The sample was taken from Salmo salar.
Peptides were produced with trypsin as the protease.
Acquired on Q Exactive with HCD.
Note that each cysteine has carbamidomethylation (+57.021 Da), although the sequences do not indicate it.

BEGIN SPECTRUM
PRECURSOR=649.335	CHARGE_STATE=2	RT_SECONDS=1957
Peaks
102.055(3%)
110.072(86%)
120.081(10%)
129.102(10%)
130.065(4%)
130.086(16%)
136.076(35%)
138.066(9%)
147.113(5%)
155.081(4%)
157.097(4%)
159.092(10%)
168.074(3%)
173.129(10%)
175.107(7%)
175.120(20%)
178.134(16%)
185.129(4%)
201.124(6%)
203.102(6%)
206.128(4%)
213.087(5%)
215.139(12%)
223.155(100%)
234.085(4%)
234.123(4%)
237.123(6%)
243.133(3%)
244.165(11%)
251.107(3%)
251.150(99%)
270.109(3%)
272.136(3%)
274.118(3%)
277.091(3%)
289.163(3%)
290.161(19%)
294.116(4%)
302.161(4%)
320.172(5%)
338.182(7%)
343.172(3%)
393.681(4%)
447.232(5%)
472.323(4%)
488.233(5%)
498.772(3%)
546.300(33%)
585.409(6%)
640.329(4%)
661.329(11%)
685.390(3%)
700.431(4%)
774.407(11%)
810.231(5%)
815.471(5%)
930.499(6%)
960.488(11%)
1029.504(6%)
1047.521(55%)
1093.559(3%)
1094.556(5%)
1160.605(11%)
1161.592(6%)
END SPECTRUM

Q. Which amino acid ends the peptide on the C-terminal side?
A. Arginine, R.

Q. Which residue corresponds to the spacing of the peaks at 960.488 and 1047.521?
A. Measured gap 87.033 versus residue mass 87.032: a match to serine (S).

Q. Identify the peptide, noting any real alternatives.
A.
1. HLSWLDVSANR 99%

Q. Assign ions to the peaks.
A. y1 175.120 | y2 289.163 | y4 447.232 | y5 546.300 | y6 661.329 | y7 774.407 | y8 960.488 | y9 1047.521 | y10 1160.605 | b2 251.150 | b3 338.182 | y2-NH3 272.136 | y3-NH3 343.172 | y9-H2O 1029.504 | b3-H2O 320.172 | a2 223.155 | precursor-H2O++ 640.329 | internal LS-CO 173.129 | internal LS 201.124 | internal SW 274.118 | immonium H 110.072 | immonium W 159.092

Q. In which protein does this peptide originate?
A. Insulin-like growth factor-binding protein complex acid labile subunit (LOC106601095, A0A1S3R9S0), residues 477 to 487.

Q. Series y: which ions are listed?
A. y1, y2, y4, y5, y6, y7, y8, y9 and y10.